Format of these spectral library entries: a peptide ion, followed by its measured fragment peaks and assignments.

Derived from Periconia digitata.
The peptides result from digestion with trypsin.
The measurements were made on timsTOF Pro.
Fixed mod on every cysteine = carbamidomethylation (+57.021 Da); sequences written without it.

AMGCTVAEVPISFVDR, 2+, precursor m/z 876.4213
[1751.829,999] precursor
[833.448,628] y7
[1132.593,378] y10
[919.400,378] b9
[932.512,172] y8
[1061.557,160] y9
[620.248,152] b6
[1231.663,117] y11
[1643.807,79]
[602.236,78] b6-18
[820.327,77] b8
[1332.702,69] y12
[623.312,64] y5
[673.271,60] b7-18
[802.309,60] b8-18
[1549.758,59] y14
[867.409,58] precursor-18(2+)
[901.380,53] b9-18
[991.466,51]
[1492.725,49] y13
[979.504,47]
[878.418,47]
[1373.693,46]
[691.296,43] b7
[420.145,41]
[855.350,41]
[1390.727,36]
[1749.831,36]
[663.288,36] a7
[592.251,33] a6
[575.226,32]
[816.421,31] y7-17
[1531.753,30] y14-18
[389.210,28] y3
[594.257,27]
[930.453,25]
[600.278,25]
[1491.722,25]
[768.363,24]
[719.292,24]
[618.244,24]
[717.319,23]
[654.805,22]
[848.357,22]
[805.887,20]
[837.459,19]
[1045.330,19]
[1642.804,19]
[857.979,19]
[511.216,19]
[804.273,19]
[489.207,19]
[762.413,18]
[792.330,18] a8
[854.856,18]
[585.212,17]
[693.280,17]
[892.394,17]
[555.310,16]
[819.389,16]
[772.375,16]
[645.275,16]
[559.246,16]
[750.291,16]
Conf.: 99%

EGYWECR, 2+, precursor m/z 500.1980
[650.265,999] y4
[774.407,604]
[813.333,408] y5
[755.320,297]
[902.387,275]
[464.188,258] y3
[611.345,190]
[518.197,161] b4-18
[335.144,154] y2
[870.344,147] y6
[830.458,145]
[493.561,139]
[758.340,125]
[547.296,122]
[784.397,120]
[785.349,117]
[627.315,102]
[717.361,102]
[515.312,100]
[771.346,100]
[899.420,91]
[449.244,90]
[666.291,84]
[897.486,83]
[887.456,79]
[317.634,77]
[739.390,70]
[716.308,70]
[766.209,68]
[405.135,68]
[351.132,66]
[444.266,65]
[407.698,62]
[634.786,62]
[327.781,61]
[305.179,60]
[828.440,60]
[600.374,58]
[425.133,57]
[463.205,57]
[280.667,57]
[790.283,56]
[871.479,56]
[645.327,53]
[252.128,53]
[409.784,52]
[779.375,51]
[398.701,50]
[540.223,50]
[588.217,50]
[513.296,50]
[893.438,50]
[378.205,47]
[558.236,47]
[322.055,46]
[442.299,46]
[831.349,45]
[681.324,45]
[301.127,43]
[273.130,42]
[523.256,40]
[475.240,38]
[424.193,36]
[398.235,36]
Conf.: 99%